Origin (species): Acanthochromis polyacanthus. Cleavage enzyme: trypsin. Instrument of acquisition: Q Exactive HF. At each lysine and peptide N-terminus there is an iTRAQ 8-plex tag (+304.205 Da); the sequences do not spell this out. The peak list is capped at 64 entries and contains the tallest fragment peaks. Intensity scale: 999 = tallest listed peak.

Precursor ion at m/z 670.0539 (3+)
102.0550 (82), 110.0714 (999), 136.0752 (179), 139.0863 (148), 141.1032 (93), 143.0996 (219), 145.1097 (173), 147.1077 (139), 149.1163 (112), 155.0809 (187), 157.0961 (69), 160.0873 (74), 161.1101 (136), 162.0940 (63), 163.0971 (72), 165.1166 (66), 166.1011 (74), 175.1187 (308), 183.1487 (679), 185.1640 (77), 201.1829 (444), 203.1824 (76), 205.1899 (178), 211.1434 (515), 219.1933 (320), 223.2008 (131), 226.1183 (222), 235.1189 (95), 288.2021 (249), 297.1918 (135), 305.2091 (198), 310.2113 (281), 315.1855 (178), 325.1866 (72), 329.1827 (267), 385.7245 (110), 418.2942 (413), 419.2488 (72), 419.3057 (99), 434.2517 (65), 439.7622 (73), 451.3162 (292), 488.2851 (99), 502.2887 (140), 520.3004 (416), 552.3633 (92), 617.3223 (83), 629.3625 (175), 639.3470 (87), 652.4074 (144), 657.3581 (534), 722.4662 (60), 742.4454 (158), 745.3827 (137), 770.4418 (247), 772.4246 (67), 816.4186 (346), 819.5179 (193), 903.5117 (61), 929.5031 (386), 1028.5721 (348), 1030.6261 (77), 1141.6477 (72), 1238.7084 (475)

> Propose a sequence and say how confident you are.
* GGTHLPIVIAQEAELR | 0.99

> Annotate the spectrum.
Imm-E 102.0550
Imm-H 110.0714
y1 175.1187
internal-LP-CO 183.1487
internal-LP 211.1434
y2 288.2021
tag ion 305.2091
internal-PIV 310.2113
b4^2+ 329.1827
b5^2+ 385.7245
b2 419.2488
b6^2+ 434.2517
y4 488.2851
b3-H2O 502.2887
b3 520.3004
y5 617.3223
a4 629.3625
b4-H2O 639.3470
b4 657.3581
a5 742.4454
y6 745.3827
b5 770.4418
y7 816.4186
y8 929.5031
y9 1028.5721
y10 1141.6477
y11 1238.7084

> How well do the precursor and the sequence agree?
The expected m/z is 670.0546, making the error -1.0 ppm.